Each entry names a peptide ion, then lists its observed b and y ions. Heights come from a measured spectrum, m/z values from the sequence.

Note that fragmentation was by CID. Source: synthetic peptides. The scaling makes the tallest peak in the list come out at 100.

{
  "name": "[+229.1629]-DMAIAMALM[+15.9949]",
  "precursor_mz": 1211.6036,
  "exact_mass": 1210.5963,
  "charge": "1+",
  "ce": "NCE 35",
  "mz_array": [345.197,476.238,547.275,660.359,731.396,862.436,867.414,933.474,1046.558],
  "intensity_array": [2,6,16,29,40,51,1,95,100],
  "ion": ["b1","b2","b3","b4","b5","b6","y8","b7","b8"]
}

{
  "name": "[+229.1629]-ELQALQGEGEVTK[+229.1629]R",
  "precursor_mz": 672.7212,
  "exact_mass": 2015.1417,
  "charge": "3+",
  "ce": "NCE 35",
  "mz_array": [266.692,317.216,359.213,366.750,431.271,459.782,472.297,524.303,532.377,552.814,600.355,616.843,633.424,708.904,732.493,772.933,784.477,829.475,861.536,912.535,918.557,921.522,969.557,1047.600,1098.599,1104.621,1155.621,1232.680,1284.663,1345.764,1383.732,1416.801,1484.779],
  "intensity_array": [2,3,40,38,2,96,31,6,4,22,90,34,13,38,10,36,55,100,5,48,23,78,10,5,38,25,4,9,15,4,3,3,3],
  "ion": ["y2²⁺","y3²⁺","b1","y4²⁺","y5²⁺","y6²⁺","b2","y7²⁺","y2","y8²⁺","b3","y9²⁺","y3","y11²⁺","y4","y12²⁺","b5","y13²⁺","y5","b6","y6","b13²⁺","b7","y7","b8","y8","b9","y9","b10","y10","b11","y11","b12"]
}

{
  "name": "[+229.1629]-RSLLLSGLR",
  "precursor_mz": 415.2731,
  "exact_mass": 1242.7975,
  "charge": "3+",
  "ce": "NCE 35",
  "mz_array": [175.119,193.639,216.632,237.155,273.174,288.203,293.697,329.716,345.224,350.239,386.271,406.781,432.257,450.297,478.808,535.350,545.341,586.387,658.425,699.471,771.509,812.556,858.541,956.609],
  "intensity_array": [34,20,2,22,2,4,17,1,25,29,2,24,96,19,100,70,95,4,14,6,12,2,4,15],
  "ion": ["y1","b1²⁺","y4²⁺","b2²⁺","y5²⁺","y2","b3²⁺","y6²⁺","y3","b4²⁺","b1","b5²⁺","y4","b6²⁺","b7²⁺","b8²⁺","y5","b3","y6","b4","y7","b5","y8","b7"]
}

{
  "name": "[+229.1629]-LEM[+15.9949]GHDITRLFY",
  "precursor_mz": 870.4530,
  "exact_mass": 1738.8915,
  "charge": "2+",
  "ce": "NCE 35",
  "mz_array": [472.297,649.840,706.382,779.916,812.466,813.413,928.440],
  "intensity_array": [33,17,33,67,100,33,67],
  "ion": ["b2","b9²⁺","b10²⁺","b11²⁺","y6","b5","b6"]
}

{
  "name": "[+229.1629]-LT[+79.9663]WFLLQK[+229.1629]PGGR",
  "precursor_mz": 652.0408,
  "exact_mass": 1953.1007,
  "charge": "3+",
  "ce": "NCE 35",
  "mz_array": [343.254,372.240,386.215,436.269,492.811,524.268,549.353,622.887,715.927,743.473,784.954,857.416,871.531,890.502,970.500,984.615],
  "intensity_array": [3,2,10,2,8,6,11,12,100,2,14,4,2,2,2,1],
  "ion": ["b1","y5²⁺","y4","y6²⁺","y7²⁺","b2","y8²⁺","y9²⁺","y10²⁺","y5","b8²⁺","b4","y6","b11²⁺","b5","y7"]
}

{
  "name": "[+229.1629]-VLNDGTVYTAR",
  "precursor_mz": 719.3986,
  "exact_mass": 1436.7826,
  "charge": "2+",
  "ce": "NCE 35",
  "mz_array": [246.156,329.239,347.204,441.719,442.323,510.267,555.283,556.366,609.336,671.393,710.383,728.414,767.405,829.462,882.432,928.530,996.474,1091.593,1109.559,1192.641,1263.678],
  "intensity_array": [1,21,2,2,12,4,1,8,4,87,25,2,100,14,8,21,19,10,34,4,6],
  "ion": ["y2","b1","y3","y8²⁺","b2","y4","y10²⁺","b3","y5","b4","y6","b5","y7","b6","y8","b7","y9","b8","y10","b9","b10"]
}

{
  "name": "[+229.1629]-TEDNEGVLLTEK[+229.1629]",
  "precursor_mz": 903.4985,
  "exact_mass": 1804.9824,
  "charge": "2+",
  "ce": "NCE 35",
  "mz_array": [331.218,376.276,460.260,505.318,575.287,606.366,673.872,689.330,719.450,818.373,832.534,875.394,931.603,974.463,988.624,1087.547,1117.667,1200.631,1231.710,1301.679,1346.736,1430.721,1475.779],
  "intensity_array": [7,30,15,17,100,47,1,15,41,42,53,28,9,53,53,48,12,34,95,11,17,18,9],
  "ion": ["b1","y1","b2","y2","b3","y3","y10²⁺","b4","y4","b5","y5","b6","y6","b7","y7","b8","y8","b9","y9","b10","y10","b11","y11"]
}

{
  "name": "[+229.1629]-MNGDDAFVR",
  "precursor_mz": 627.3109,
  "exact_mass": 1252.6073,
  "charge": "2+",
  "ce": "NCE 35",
  "mz_array": [274.187,361.211,421.256,447.209,475.254,492.293,532.275,607.320,647.302,722.347,762.329,779.368,833.366,893.411,980.435,1079.503],
  "intensity_array": [1,7,2,1,6,100,2,46,48,1,89,4,17,11,21,14],
  "ion": ["y2","b1","y3","y8²⁺","b2","y4","b3","y5","b4","y6","b5","y7","b6","y8","b7","b8"]
}

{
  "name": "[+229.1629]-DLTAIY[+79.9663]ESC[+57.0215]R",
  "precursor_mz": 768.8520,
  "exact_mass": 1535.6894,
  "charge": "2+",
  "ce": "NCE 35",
  "mz_array": [335.150,345.197,422.182,458.281,489.691,540.215,551.224,559.329,596.757,630.366,743.450,794.254,907.338,978.375,986.480,1079.423,1115.522,1192.507,1202.554,1362.585],
  "intensity_array": [10,100,57,43,7,4,15,62,2,65,84,54,43,71,20,65,53,63,8,21],
  "ion": ["y2","b1","y3","b2","y7²⁺","y8²⁺","y4","b3","y9²⁺","b4","b5","y5","y6","y7","b6","y8","b7","y9","b8","b9"]
}

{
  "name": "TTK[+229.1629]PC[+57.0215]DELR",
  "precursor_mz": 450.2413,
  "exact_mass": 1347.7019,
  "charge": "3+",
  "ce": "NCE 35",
  "mz_array": [175.119,203.103,280.684,288.203,395.182,409.226,417.246,466.739,531.260,532.273,560.361,573.811,587.802,789.356],
  "intensity_array": [2,2,4,3,100,2,2,1,3,2,35,17,1,14],
  "ion": ["y1","b2","b3²⁺","y2","y6²⁺","b5²⁺","y3","b6²⁺","b7²⁺","y4","b3","y7²⁺","b8²⁺","y6"]
}

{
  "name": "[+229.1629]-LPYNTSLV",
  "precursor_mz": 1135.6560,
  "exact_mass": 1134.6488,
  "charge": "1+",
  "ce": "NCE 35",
  "mz_array": [343.254,440.307,603.370,717.413,793.409,818.461,905.493,1018.577],
  "intensity_array": [13,2,12,28,64,31,57,100],
  "ion": ["b1","b2","b3","b4","y7","b5","b6","b7"]
}

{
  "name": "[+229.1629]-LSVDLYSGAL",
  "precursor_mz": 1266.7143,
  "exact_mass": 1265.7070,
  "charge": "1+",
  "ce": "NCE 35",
  "mz_array": [430.286,529.355,644.382,757.466,920.529,1007.561,1064.583,1135.620],
  "intensity_array": [6,7,87,46,67,39,36,100],
  "ion": ["b2","b3","b4","b5","b6","b7","b8","b9"]
}